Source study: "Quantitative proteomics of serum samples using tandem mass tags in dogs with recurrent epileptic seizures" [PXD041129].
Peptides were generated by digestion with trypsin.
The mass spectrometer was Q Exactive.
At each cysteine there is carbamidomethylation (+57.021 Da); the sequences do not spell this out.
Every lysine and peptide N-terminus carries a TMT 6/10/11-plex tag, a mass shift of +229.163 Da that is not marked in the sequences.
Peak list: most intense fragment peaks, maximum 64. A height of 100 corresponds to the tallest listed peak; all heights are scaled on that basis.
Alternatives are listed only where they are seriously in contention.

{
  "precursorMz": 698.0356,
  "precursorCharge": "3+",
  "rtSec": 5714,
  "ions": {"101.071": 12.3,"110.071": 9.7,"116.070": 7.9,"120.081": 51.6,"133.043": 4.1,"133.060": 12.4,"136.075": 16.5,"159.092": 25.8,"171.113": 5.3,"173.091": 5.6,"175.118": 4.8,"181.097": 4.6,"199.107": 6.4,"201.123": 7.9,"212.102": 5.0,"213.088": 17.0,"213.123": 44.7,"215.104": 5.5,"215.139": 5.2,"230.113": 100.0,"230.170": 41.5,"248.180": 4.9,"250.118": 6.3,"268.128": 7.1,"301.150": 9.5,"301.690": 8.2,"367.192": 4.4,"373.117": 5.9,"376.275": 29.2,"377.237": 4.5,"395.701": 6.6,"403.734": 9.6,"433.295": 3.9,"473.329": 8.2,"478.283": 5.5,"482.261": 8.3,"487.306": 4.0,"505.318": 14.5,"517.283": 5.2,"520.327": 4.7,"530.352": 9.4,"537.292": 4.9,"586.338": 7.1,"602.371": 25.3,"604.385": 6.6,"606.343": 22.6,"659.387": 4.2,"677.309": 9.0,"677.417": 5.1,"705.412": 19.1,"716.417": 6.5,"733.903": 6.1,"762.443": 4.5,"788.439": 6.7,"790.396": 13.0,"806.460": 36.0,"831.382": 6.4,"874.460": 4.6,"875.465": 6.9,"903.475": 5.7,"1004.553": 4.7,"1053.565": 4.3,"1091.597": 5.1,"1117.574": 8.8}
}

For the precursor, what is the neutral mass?
M = (m/z − 1.00728) × 3 = 2091.085 Da.

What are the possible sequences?
FTQVTPTSLTAQWTAPN (prob. 99%)

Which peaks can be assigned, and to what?
230.11 [y2], 120.08 [immonium F], 230.17 [cleaved tag], 806.46 [b5], 159.09 [immonium W], 606.34 [b3], 705.41 [b4], 213.09 [y2-17], 133.06 [y1], 101.07 [immonium Q], 301.15 [y3], 201.12 [int VT], 199.11 [int TP], 173.09 [int TA], 478.28 [b2], 171.11 [int TP-28], 215.14 [int LT], 677.42 [a4], 1091.60 [b8], 212.10 [y2-18], 1004.55 [b7], 181.10 [int TP-18], 377.24 [b1]